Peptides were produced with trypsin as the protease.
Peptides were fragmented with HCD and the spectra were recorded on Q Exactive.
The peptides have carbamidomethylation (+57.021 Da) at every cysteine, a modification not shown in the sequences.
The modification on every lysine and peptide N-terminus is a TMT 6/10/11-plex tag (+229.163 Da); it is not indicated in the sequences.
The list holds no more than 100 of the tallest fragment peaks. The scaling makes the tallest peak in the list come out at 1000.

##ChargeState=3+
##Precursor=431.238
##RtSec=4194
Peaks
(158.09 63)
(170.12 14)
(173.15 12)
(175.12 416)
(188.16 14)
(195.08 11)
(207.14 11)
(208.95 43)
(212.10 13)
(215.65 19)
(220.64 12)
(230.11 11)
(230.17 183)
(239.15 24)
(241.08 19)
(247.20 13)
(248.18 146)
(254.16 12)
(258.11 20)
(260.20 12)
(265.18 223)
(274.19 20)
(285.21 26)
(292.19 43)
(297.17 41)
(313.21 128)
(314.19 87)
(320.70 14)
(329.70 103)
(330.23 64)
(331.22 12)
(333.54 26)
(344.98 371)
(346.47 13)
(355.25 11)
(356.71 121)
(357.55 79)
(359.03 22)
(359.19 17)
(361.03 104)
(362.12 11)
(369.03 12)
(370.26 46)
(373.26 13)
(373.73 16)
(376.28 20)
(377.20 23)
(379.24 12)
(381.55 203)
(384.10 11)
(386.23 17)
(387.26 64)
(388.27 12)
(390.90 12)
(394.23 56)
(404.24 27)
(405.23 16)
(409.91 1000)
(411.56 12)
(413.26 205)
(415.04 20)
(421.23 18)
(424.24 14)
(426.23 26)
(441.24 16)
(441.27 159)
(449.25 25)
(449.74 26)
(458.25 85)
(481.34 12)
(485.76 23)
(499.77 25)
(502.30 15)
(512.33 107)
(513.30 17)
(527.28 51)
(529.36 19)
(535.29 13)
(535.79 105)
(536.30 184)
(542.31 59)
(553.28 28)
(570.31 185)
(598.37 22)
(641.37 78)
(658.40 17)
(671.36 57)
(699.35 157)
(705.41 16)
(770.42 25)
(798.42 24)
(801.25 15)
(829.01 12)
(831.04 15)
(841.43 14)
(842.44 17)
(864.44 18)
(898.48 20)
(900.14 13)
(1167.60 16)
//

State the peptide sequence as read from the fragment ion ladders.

For the precursor at m/z 431.238 in charge state 3+, the neutral mass is 1290.692 Da.

y series | from C-terminus | start H2O + H+ (19.018):
y1 175.12: +156.10 = R
y2 331.22: +156.10 = R
y4 529.36: +198.14 = tentatively V + V
y5 658.40: +129.04 = E
From the last y ion up to MH+: 633.30 = an unread stretch

So far the sequence reads [633.30 Da]E[198.14 Da]RR, with masses in place of the unread parts.

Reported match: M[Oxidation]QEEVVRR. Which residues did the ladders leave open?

633.30 = [TMT6plex]-M[Oxidation]QE (calculated 633.300)
198.14 = VV (calculated 198.137)
Its calculated mass is 1290.692 Da, and the precursor gives 1290.692.

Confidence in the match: 99%
Fragment ions:
ion	m/z
y1	175.12
y2	331.22
y3^2	215.65
y4	529.36
y4^2	265.18
y5	658.40
y5^2	329.70
y6^2	394.23
y7^2	458.25
b1	377.20
y1-NH3	158.09
y2-H2O	313.21
y2-NH3	314.19
y3-NH3	413.26
y4-NH3	512.33
y5-NH3	641.37
y5-H2O^2	320.70
y6-NH3	770.42
y7-NH3	898.48
y7-H2O^2	449.25
y7-NH3^2	449.74
b2-CH4SO	441.27
b3-CH4SO	570.31
b4-CH4SO	699.35
b5-CH4SO	798.42
prec-CH4SO^3	409.91
internal VVR	355.25
whole tag	230.17